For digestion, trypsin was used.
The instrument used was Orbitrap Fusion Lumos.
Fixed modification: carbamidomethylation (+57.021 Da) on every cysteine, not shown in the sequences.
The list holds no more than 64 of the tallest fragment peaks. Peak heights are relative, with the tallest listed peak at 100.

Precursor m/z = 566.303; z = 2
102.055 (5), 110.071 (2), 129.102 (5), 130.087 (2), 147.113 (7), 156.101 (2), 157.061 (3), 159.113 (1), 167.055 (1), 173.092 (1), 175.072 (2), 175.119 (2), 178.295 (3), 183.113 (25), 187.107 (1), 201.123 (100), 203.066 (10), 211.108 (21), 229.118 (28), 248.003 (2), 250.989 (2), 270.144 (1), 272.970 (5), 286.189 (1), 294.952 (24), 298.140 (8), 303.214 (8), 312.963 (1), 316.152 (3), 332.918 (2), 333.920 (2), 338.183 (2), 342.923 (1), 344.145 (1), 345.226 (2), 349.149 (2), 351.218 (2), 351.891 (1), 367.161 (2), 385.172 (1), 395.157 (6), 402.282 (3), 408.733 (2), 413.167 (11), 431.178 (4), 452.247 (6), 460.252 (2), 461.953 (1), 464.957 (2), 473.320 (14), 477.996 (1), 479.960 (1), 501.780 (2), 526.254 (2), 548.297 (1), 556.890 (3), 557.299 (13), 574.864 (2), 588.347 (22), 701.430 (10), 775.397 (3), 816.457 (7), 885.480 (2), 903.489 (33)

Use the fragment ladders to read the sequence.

With m/z 566.303 and charge 2+, the precursor has a neutral mass of 1130.591 Da.

Take water plus a proton (19.018) as the start and read the y series from the C-terminus:
y1 147.113: +128.095 = K
y2 303.214: +156.101 = R
y3 402.282: +99.068 = V
y4 473.320: +71.038 = A
y5 588.347: +115.027 = D
y6 701.430: +113.083 = L/I
y7 816.457: +115.027 = D
y8 903.489: +87.032 = S
Last y -> MH+ (whole peptide): 228.11 = possibly D + L/I, or E + V, or M + P (order not shown)

Take a proton (1.007) as the start and read the b series from the N-terminus:
b2 229.118: +228.111 = possibly D + L/I, or E + V, or M + P (order not shown)
b3 316.152: +87.034 = S
b4 431.178: +115.026 = D

Putting the steps together: <gap 228.111>SDLDAVRK. This is not a full sequence. L stands for leucine or isoleucine, which have the same mass.

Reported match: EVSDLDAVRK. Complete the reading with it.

EV accounts for the 228.111 gap (calc. 228.111).
Its calculated mass is 1130.593 Da, and the precursor gives 1130.591.

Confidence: confident
Ion assignments: 102.06 [a1], 129.10 [y1-H2O], 130.09 [y1-NH3], 147.11 [y1], 159.11 [VS-CO internal], 175.07 [SD-CO internal], 187.11 [VS internal], 201.12 [a2], 203.07 [SD internal], 211.11 [b2-H2O], 229.12 [b2], 286.19 [y2-NH3], 298.14 [b3-H2O], 303.21 [y2], 316.15 [b3], 344.15 [DLD internal], 351.22 [y6^2], 402.28 [y3], 408.73 [y7^2], 413.17 [b4-H2O], 431.18 [b4], 452.25 [y8^2], 473.32 [y4], 501.78 [y9^2], 526.25 [b5-H2O], 557.30 [prec-H2O^2], 588.35 [y5], 701.43 [y6], 816.46 [y7], 885.48 [y8-H2O], 903.49 [y8]